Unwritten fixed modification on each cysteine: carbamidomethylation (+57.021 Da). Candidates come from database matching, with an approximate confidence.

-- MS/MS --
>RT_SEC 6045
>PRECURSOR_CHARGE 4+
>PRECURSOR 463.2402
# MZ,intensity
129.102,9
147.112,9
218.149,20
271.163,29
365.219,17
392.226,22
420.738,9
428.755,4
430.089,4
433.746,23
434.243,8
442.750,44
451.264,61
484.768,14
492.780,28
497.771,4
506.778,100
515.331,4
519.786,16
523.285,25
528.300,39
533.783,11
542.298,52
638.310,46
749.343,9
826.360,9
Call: RLRDLETQAEDGTFAK (99%)
Elemental formula: C78H128N24O28
Theoretical neutral mass: 1848.9330 Da
Error: -0.7 ppm
Matched intensity: 68%
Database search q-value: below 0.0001
Protein: Small ribosomal subunit protein uS2 (rpsB, Q88MI0)
Residues the ladder does not order: R1-D4, L5-E6, G12-T13
Assigned peaks: 129.102 [y(1)-H2O], 147.112 [y(1)], 218.149 [y(2)], 271.163 [b(4)++], 365.219 [y(3)], 392.226 [b(6)++], 433.746 [b(7)-H2O++], 442.750 [b(7)++], 497.771 [b(8)-H2O++], 506.778 [b(8)++], 523.285 [y(5)], 533.783 [b(9)-NH3++], 542.298 [b(9)++], 638.310 [y(6)], 749.343 [y(7)-H2O]

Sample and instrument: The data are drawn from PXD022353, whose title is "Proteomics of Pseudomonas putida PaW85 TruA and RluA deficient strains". Taxonomy: Pseudomonas putida KT2440. The sample: strain: PaW85 (KT2440 isogenic); material: whole cells; genotype: wild type; medium: M9 glucose + casamino acids; time: mid-log phase. The protein sample was treated with trypsin for digestion. Instrument of acquisition: LTQ Orbitrap XL.